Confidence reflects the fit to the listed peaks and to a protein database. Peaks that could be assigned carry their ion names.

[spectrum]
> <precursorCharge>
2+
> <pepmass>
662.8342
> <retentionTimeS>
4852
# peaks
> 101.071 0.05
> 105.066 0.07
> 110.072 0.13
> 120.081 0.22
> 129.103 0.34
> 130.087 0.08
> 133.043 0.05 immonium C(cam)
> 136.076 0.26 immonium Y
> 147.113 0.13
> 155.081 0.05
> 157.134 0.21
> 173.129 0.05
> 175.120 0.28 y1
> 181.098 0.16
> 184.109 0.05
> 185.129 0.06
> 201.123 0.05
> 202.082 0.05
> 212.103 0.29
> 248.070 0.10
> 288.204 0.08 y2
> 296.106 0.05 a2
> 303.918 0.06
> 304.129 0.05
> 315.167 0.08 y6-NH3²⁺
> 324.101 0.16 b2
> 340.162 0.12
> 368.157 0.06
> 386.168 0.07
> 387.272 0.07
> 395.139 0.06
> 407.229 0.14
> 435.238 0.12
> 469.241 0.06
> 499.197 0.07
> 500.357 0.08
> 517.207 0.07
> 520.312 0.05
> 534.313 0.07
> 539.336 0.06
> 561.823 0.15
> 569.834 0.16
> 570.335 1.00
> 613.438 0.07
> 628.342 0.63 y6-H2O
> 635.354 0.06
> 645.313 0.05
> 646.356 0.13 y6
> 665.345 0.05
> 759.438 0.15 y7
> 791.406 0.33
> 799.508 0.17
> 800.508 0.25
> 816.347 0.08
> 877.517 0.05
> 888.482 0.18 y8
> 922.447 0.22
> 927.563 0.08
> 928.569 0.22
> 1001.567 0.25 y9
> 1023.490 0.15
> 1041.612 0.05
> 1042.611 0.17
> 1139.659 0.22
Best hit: YC[Carbamidomethyl]LELTEAGLR
Confidence: very strong
Elemental formula: C57H93N15O19S; Explained intensity: 25%; Backbone bonds with an ion: 6 of 10; Source protein: GSK3B-interacting protein (Gskip, Q8BGR8); Position in protein: 76-86; Protein's organism: Mus musculus; Precursor neutral mass: 1323.654 Da; Residues the ladder does not order: Y1-C2, T6-G9
Probable second peptide in the scan: AIPNQGEILVIR [z=2] - b2 185.129; y3 387.272; y4 500.357; y5 613.438; y7 799.508; y8 927.563; y9 1041.612

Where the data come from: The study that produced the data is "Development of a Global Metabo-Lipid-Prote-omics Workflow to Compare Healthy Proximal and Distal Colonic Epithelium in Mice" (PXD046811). The specimen is from Mus musculus. Conditions of this sample: genotype: wild type; health: healthy. enzyme=trypsin. The measurements used Q Exactive HF-X as the mass spectrometer and HCD for fragmentation.